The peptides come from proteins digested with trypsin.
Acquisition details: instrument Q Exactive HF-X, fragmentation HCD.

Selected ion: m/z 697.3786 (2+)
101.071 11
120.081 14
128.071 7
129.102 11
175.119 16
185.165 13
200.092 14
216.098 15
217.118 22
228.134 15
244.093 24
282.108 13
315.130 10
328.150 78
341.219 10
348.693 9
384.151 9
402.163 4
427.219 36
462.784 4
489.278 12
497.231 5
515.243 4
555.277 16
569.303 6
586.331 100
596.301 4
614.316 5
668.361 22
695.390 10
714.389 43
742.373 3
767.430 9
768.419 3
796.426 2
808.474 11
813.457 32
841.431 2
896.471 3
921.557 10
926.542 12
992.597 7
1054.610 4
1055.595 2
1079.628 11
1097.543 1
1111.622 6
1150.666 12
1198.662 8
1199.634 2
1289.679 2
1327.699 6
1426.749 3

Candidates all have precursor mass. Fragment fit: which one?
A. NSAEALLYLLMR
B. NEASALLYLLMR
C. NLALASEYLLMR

B
Matched ions (b and y): 6 for A, 10 for B and 3 for C.

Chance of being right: 99%
Matched peaks:
175.12 y1
216.10 a2
244.09 b2
315.13 b3
384.15 b4-H2O
402.16 b4
695.39 y5
808.47 y6
921.56 y7
992.60 y8
1079.63 y9
1150.67 y10